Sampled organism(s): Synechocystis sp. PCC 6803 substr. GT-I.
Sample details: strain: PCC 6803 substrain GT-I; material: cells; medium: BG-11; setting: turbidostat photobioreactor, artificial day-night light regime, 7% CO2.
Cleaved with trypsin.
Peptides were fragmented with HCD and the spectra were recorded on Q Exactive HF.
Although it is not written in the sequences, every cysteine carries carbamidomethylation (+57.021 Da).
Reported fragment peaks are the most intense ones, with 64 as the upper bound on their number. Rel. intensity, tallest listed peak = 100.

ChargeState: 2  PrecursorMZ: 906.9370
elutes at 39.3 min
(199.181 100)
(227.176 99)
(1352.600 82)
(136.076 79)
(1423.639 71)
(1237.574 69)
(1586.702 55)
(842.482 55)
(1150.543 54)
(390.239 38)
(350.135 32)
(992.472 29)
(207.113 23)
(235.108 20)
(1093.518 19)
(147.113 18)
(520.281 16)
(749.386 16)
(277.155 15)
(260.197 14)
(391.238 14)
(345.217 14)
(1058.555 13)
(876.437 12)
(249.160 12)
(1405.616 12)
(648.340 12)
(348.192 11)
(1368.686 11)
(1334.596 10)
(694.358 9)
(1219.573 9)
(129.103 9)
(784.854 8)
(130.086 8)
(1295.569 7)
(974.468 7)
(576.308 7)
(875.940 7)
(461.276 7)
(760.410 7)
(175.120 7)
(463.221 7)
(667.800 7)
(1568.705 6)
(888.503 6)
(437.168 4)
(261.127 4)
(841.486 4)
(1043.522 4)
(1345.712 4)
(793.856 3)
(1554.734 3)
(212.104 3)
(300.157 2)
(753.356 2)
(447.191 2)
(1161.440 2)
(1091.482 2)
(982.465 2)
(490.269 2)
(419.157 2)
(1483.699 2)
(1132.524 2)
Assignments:
y1-H2O	129.10
y1-NH3	130.09
Y immonium	136.08
y1	147.11
a2	199.18
int(YA-CO)	207.11
b2	227.18
int(YA)	235.11
int(LY-CO)	249.16
y2	260.20
int(LY)	277.16
int(LYA)	348.19
int(YAD)	350.14
b3	390.24
y3	391.24
int(YADS)	437.17
b4	461.28
int(LYAD)	463.22
y4	520.28
b5	576.31
y5	648.34
y12-H2O(2+)	667.80
y6	749.39
y14-H2O(2+)	784.85
y14(2+)	793.86
y8-H2O	974.47
y8	992.47
y9	1093.52
y10-H2O	1132.52
y10	1150.54
y11-H2O	1219.57
y11	1237.57
y12-H2O	1334.60
y12	1352.60
b13-NH3	1405.62
y13	1423.64
y14	1586.70
Peptide matches:
* ILYADSGTS(fo)QTQEMLK | 0.85
Mods: formylation on S9
Elemental formula: C77H125N19O29S
Monoisotopic mass: 1811.8611 Da
Mass error: -0.9 ppm
Share of listed intensity explained: 84%
Cleavages seen: 13 of 15
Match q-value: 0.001
Source protein: Slr0244 protein (slr0244, P72700)
Protein's organism: Synechocystis sp.
Neutral mass: 1811.859 Da